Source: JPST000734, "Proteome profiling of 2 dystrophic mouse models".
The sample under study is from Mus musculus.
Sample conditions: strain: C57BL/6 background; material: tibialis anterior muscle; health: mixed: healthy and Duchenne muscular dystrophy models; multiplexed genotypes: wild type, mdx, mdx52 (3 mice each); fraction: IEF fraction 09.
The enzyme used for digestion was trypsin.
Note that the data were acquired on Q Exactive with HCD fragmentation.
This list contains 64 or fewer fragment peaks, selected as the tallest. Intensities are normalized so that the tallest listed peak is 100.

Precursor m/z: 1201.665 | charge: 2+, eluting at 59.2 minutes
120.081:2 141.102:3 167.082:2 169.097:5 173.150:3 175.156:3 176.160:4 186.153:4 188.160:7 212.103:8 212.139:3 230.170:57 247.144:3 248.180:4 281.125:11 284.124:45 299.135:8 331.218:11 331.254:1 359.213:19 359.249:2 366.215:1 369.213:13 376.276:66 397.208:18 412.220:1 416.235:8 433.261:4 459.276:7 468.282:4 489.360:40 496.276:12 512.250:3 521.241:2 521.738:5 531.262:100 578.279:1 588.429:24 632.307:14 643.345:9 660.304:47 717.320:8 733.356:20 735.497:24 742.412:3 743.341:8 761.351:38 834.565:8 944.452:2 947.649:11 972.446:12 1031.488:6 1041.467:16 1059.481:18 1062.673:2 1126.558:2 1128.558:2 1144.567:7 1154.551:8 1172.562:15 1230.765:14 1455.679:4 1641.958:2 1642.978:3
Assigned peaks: 531.262 b3 | 376.276 y1 | 230.170 intact tag | 660.304 b4 | 284.124 internal PAD | 489.360 y2 | 761.351 b5 | 735.497 y4 | 588.429 y3 | 733.356 a5 | 359.213 b1 | 397.208 internal IPAD | 1059.481 b8 | 1041.467 b8-H2O | 1172.562 b9 | 1230.765 y9 | 632.307 a4 | 369.213 internal SIPA | 496.276 internal PADIV | 972.446 b7 | 331.218 a1 | 281.125 internal PNS-H2O | 947.649 y6 | 643.345 internal PADIVF | 416.235 b2 | 1154.551 b9-H2O | 212.103 internal PN | 299.135 internal PNS | 834.565 y5 | 743.341 b5-H2O | 1144.567 a9 | 1031.488 a8 | 169.097 internal PA | 1455.679 b12 | 141.102 internal PA-CO | 247.144 internal VF | 944.452 a7 | 120.081 imm. F | 1062.673 y7 | 359.249 y1-NH3 | 412.220 internal PNSI
Candidates, best first:
1. [+229.1629]-EGDETPNSIPADIVFVIK[+229.1629] - almost certain, 99%
Modified residues: a TMT 6/10/11-plex tag on the N-terminus and a TMT 6/10/11-plex tag on K18 | Formula: C103[13C]8H178N22[15N]2O34 | Backbone bonds with an ion: 15 of 17 | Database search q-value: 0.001 | Species: Mus musculus